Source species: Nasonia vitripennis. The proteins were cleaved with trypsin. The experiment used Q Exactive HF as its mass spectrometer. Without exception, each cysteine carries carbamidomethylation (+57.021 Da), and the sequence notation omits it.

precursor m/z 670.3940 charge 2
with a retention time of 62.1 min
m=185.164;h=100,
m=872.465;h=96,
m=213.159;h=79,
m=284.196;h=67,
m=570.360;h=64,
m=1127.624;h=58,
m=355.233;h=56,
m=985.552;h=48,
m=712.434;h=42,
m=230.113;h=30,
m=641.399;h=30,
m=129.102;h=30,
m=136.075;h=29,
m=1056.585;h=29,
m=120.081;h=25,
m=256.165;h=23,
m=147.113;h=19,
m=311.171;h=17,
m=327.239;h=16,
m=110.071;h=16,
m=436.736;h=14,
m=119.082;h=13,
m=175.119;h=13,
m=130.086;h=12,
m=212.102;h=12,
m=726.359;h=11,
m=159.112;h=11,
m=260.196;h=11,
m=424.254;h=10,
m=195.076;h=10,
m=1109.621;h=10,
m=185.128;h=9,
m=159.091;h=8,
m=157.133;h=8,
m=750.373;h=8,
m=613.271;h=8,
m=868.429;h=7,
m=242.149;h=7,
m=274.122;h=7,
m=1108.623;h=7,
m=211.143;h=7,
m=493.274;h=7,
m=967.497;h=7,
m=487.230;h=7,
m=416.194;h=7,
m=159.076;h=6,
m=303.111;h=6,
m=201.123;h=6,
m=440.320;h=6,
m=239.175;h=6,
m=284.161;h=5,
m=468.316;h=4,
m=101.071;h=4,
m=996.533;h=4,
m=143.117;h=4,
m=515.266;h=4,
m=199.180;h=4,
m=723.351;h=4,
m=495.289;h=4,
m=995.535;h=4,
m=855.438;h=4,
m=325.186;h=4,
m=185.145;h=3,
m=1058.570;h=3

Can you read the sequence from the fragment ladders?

Neutral precursor mass: 1338.773 Da, from m/z 670.3940 at charge 2+.

From a start of water plus a proton (19.018), the y ions read from the C-terminal end:
y1 147.113: +128.095 = K
y2 260.196: +113.083 = L/I
y(n) 570.360: +310.164 = a stretch of undetermined residues
y(n) 641.399: +71.039 = A
y(n) 712.434: +71.035 = A
y(n) 872.465: +160.031 = C(+57.02)
y(n) 985.552: +113.087 = L/I
y(n) 1056.585: +71.033 = A
y(n) 1127.624: +71.039 = A
Step from the last y ion to MH+: 212.16 = possibly L/I + V (order not shown)

We read the b series from the N-terminus, starting from a proton (1.007):
b2 213.159: +212.152 = possibly L/I + V (order not shown)
b3 284.196: +71.037 = A
b4 355.233: +71.037 = A
b5 468.316: +113.083 = L/I

The steps fix [212.152]AALCAA[310.164]LK, where a mass stands for residues that they leave open. Any L could be I.

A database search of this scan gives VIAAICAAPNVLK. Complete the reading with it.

212.152 Da is VI, whose residues add up to 212.152.
310.164 Da is PNV, whose residues add up to 310.164.
Peptide mass: 1338.769 Da (calculated).

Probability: 99%
Peak identities: 185.164 is a_2, 872.465 is y_8, 213.159 is b_2, 284.196 is b_3, 570.360 is y_5, 1127.624 is y_11, 355.233 is b_4, 985.552 is y_9, 712.434 is y_7, 641.399 is y_6, 129.102 is y_1-H2O, 1056.585 is y_10, 256.165 is int IAA, 147.113 is y_1, 311.171 is int PNV, 327.239 is a_4, 436.736 is y_8++, 130.086 is y_1-NH3, 212.102 is int PN, 260.196 is y_2, 424.254 is int PNVL, 185.128 is int IA, 157.133 is int IA-CO, 274.122 is int IC, 493.274 is y_9++, 416.194 is int AAIC, 303.111 is int CAA, 440.320 is a_5, 468.316 is b_5, 855.438 is y_8-NH3